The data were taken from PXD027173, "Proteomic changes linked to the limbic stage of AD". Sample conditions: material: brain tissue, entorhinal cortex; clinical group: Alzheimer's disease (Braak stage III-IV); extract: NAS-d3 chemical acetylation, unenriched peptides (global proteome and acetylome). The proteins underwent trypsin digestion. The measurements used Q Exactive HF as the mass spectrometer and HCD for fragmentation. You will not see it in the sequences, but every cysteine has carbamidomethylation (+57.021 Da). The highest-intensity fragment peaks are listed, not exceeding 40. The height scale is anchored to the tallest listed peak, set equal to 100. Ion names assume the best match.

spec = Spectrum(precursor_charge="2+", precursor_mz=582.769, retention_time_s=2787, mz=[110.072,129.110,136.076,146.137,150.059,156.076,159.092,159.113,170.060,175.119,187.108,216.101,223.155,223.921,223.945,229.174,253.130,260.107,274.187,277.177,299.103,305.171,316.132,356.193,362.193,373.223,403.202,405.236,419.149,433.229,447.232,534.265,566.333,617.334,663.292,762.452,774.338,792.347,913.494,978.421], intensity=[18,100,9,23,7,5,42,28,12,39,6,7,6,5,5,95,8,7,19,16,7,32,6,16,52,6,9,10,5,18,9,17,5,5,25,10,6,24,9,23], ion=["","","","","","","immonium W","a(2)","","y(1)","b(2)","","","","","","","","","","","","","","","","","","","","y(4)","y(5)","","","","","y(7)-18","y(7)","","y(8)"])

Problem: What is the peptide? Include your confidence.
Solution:
1. SVWEESSQGR, secure, 99%

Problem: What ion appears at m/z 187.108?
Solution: What appears at m/z 187.108 is b(2), namely the first 2 residues (SV), charge 1+.